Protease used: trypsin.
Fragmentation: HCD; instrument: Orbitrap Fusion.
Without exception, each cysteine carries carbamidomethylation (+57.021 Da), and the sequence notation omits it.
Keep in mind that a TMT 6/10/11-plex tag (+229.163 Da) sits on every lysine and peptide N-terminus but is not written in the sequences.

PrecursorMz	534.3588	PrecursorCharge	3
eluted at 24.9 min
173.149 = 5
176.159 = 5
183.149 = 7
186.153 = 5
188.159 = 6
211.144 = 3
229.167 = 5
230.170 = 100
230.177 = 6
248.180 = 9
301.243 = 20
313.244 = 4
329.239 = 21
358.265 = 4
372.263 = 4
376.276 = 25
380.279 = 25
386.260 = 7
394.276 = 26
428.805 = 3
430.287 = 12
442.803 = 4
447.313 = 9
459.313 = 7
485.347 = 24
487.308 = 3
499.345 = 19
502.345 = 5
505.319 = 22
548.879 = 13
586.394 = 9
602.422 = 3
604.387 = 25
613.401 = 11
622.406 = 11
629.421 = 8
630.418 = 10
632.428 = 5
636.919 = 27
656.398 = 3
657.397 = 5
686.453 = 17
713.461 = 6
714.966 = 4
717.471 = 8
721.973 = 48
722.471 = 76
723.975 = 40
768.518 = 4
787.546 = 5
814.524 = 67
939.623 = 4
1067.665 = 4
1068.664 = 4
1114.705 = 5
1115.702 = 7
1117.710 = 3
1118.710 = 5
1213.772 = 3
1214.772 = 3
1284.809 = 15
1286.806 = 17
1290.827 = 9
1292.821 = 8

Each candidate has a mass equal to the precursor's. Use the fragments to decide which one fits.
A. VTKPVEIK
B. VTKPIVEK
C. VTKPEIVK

The answer is B. Counting the matched b and y ions gives 11 for A, 15 for B and 11 for C.

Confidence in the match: near certain
Peak identities:
mz,ion
230.170,cleaved tag
814.524,y5
636.919,y7²⁺
394.276,b3²⁺
376.276,y1
604.387,y3
505.319,y2
329.239,b1
301.243,a1
499.345,b5²⁺
548.879,b6²⁺
430.287,b2
613.401,b7²⁺
586.394,y6²⁺
717.471,y4
787.546,b3
442.803,b4²⁺
358.265,y1-H2O
487.308,y2-H2O